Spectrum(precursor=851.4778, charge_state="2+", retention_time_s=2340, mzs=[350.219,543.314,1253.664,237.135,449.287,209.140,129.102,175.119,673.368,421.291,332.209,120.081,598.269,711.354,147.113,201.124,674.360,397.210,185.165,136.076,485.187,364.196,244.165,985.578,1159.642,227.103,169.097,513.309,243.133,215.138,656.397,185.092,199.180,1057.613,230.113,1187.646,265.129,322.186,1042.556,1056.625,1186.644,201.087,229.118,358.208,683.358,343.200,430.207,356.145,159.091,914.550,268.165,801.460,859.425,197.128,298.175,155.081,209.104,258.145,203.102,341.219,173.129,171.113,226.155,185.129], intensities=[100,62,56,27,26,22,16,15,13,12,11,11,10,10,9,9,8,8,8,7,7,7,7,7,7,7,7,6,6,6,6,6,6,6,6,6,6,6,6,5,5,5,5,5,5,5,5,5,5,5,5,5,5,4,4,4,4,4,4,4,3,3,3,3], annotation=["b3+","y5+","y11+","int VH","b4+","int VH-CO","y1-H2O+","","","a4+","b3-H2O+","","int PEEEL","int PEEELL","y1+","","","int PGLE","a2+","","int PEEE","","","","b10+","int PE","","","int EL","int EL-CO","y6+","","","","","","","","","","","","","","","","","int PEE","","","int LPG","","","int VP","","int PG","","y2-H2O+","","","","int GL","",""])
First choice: LVHVPEEELLPGLEK
Conf.: highly likely, 90%
Modified residues: none | Molecular formula: C78H128N18O24 | Calculated mass: 1700.9349 Da | Precursor mass error: +3.6 ppm | Matched intensity: 66% | Bond coverage: 5 of 14 | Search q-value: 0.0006 | Precursor neutral mass: 1700.941 Da

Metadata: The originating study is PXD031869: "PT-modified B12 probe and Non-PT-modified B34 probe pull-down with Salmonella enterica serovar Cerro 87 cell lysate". The sample under study is from Salmonella enterica subsp. enterica serovar Cerro. Recorded for this sample: strain: Cerro 87; material: cell lysate pull-down; medium: LB; treatment: PT-modified DNA probe B12 pull-down. Protease used: trypsin. Instrument = Q Exactive.